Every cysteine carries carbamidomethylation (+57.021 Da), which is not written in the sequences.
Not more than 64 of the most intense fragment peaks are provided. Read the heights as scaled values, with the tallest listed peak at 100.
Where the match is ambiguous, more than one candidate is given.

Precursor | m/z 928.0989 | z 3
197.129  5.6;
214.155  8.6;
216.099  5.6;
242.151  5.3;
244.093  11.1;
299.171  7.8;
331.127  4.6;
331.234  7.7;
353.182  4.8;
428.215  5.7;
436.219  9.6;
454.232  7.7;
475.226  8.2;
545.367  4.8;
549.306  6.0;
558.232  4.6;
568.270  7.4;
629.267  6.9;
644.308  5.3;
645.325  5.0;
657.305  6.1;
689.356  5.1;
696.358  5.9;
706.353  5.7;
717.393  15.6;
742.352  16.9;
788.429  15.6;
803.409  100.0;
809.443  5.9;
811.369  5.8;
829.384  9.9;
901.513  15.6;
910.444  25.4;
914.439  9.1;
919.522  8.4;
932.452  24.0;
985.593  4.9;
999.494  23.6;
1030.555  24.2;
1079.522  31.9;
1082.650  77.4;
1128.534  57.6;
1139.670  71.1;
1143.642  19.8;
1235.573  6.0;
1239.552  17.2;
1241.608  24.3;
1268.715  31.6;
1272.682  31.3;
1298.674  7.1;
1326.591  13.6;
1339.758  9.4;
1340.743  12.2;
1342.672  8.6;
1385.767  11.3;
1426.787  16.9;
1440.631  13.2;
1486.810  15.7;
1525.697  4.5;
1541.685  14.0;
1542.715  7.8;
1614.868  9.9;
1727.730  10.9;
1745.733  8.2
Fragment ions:
mz,ion
706.35,y6
803.41,y7 +P
932.45,y8 +E
1079.52,y9 +F
1239.55,y10 +C
1326.59,y11 +S
1440.63,y12 +N
1541.69,y13 +T
629.27,b5
742.35,b6 +L
829.38,b7 +S
999.49,b9 +VA
1128.53,b10 +E
1241.61,b11 +I
1342.67,b12 +T
914.44,y8-H2O
811.37,b7-H2O
910.44,b8-H2O
214.16,internal-QL-CO
216.10,internal-TN
242.15,internal-QL
558.23,internal-YHEQ
657.31,internal-PSNQMV
Proposed peptide: AYHEQLSVAEITNSCFEPSNQMVK (0.99)
Mods: only the fixed ones
Molecular formula: C119H184N32O41S2
Monoisotopic mass: 2781.2738 Da
Precursor error: +0.4 ppm
Matched intensity: 44%
Bond coverage: 13 of 23
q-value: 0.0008
Neutral mass: 2781.275 Da
Stretches of unproven order: A1-Q5, V8-A9, S19-K24

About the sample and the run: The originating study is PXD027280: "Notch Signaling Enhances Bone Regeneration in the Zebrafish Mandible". Sample source (organism): Danio rerio. Homogenized mandible tissue protein (200 µg) digested by FASP with LysC and trypsin, C18 desalted; nanoUPLC 180 min reversed-phase gradient on Q Exactive HF, positive ESI, Top15 data-dependent HCD. The sample: material: regenerating mandible tissue. The sample was digested using trypsin. The instrument in this experiment was Q Exactive HF. Processing: isotope clusters collapsed and converted to charge 1; other peaks left as measured.